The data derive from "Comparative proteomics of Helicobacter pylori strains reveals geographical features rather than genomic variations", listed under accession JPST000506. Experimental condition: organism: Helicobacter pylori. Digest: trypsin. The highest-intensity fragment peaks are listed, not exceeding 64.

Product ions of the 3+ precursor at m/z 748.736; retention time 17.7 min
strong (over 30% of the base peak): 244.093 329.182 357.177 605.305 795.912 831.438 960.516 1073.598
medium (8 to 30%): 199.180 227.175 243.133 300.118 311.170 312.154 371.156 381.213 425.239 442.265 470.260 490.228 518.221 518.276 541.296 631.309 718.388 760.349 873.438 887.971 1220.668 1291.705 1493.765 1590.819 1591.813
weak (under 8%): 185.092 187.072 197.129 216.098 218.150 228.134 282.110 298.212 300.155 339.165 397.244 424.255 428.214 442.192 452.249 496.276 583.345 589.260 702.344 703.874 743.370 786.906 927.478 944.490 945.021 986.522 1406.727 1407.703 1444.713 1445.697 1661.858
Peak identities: y2 (218.150) | y3 (381.213) | y4 (518.276) | y5 (605.305) | y6 (718.388) | y8 (960.516) | y9 (1073.598) | y10 (1220.668) | y11 (1291.705) | y12 (1406.727) | y12^2 (703.874) | y13 (1493.765) | y14 (1590.819) | y14^2 (795.912) | y15 (1661.858) | y15^2 (831.438) | y16^2 (887.971) | b3 (244.093) | b4 (357.177) | b5 (470.260) | b6 (583.345) | y14-H2O^2 (786.906) | b4-H2O (339.165) | b5-H2O (452.249) | a3 (216.098) | a4 (329.182) | a5 (442.265) | internal PS (185.092) | internal GE (187.072) | internal IL-CO (199.180) | internal IL (227.175) | internal EI (243.133) | internal PSD-H2O (282.110) | internal LIA (298.212) | internal PSD (300.118) | internal GEI (300.155) | internal APSD (371.156) | internal PSDAF (518.221) | internal PSDAFL (631.309) | y14 isotope (1591.813)
Top candidate: GGEILIAPSDAFLELISHYAK (prob. 0.99)
Mods: none
Molecular formula: C104H162N24O31
Monoisotopic mass: 2243.1838 Da
Share of listed intensity explained: 83%
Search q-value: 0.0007
Protein: Probable dihydroorotase-like protein (pyrC', O25045)
Residues: 110-130
Taxon: Helicobacter pylori
Stretches of unproven order: G1-E3, E14-L15, A20-K21